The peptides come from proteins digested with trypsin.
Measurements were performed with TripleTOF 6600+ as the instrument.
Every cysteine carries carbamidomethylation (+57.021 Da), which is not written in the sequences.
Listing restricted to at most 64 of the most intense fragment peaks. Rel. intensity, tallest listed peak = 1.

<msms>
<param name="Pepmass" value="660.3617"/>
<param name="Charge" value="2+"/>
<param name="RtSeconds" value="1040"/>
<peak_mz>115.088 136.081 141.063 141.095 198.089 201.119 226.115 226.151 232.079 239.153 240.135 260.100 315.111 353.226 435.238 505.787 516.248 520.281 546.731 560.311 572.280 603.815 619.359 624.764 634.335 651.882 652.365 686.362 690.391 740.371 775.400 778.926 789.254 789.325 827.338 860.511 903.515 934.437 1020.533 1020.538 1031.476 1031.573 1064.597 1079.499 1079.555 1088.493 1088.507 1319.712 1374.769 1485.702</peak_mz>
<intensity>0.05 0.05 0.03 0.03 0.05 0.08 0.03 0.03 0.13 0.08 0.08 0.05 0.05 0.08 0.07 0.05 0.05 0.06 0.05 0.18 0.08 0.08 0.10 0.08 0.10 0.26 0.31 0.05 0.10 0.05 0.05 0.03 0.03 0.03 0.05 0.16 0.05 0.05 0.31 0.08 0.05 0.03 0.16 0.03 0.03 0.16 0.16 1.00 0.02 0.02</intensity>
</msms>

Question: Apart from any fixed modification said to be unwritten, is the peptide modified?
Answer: No, none.

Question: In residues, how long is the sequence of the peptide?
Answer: It contains 12 residues.

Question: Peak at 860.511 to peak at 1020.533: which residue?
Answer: The residue matching the gap of 160.022 is cysteine (C) with carbamidomethylation, residue mass 160.031.

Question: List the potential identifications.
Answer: LSVCGIAAICKK (confident)

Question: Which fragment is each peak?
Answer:
b2 201.119
y3 435.238
y10^2+ 560.311
y11^2+ 603.815
y5 619.359
y6 690.391
y8 860.511
y9 1020.533
precursor 1319.712

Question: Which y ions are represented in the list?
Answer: y3, y5, y6, y8, y9, y10 and y11.